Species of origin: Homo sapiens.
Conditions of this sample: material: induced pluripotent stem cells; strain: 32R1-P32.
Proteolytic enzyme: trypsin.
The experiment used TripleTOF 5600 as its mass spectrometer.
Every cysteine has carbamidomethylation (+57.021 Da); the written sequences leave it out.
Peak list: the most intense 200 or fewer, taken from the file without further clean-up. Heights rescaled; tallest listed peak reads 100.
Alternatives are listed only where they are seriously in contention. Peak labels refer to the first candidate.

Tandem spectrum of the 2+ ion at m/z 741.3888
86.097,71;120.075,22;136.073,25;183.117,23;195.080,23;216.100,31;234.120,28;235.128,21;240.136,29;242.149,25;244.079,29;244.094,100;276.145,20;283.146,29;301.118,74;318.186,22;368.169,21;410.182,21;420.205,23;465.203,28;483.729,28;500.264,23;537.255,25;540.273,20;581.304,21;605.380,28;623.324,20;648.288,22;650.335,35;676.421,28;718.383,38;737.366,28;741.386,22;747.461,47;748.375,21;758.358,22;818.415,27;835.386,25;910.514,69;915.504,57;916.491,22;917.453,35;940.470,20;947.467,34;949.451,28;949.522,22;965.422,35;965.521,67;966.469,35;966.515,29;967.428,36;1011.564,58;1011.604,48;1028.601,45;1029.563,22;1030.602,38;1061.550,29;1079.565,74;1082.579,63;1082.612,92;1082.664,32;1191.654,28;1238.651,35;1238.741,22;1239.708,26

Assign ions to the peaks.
{"605.380": "y5+", "676.421": "y6+ +A", "747.461": "y7+ +A", "910.514": "y8+ +Y", "1011.564": "y9+ +T", "1082.612": "y10+ +A", "244.094": "b2+ +NE", "301.118": "b3+ +G", "216.100": "a2+", "86.097": "immonium L/I", "136.073": "immonium Y"}

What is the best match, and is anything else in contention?
NEGVATYAAAVLFR, confident

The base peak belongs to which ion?
You are looking at b2+ at m/z 244.094, which corresponds to the first 2 residues (NE), charge 1+.

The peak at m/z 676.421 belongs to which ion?
The identity of the m/z 676.421 peak is y6+: the last 6 residues (AAVLFR), charge 1+.

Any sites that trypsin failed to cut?
Count: 0.